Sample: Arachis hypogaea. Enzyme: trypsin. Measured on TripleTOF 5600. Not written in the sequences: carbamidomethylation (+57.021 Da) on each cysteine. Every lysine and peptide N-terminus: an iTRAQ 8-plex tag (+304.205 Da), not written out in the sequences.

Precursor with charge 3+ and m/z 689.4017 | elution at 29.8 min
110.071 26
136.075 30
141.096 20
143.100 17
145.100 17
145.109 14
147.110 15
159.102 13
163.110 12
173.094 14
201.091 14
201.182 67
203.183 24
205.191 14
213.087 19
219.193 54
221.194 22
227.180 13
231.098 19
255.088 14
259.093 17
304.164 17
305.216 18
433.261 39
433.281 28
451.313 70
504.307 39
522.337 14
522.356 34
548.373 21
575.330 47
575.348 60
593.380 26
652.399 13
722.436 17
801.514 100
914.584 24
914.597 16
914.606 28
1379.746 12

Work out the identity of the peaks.
  522.356 y2
  722.436 y4
  504.307 b2
  575.348 b3
  801.514 b5
  914.597 b6

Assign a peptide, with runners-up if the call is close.
QAALLLAEETEAAK (firm)

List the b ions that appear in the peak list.
b2, b3, b5 and b6.

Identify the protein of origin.
DnaJ homolog subfamily C member (Ahy_A04g021407, A0A445DK73), residues 128 to 141.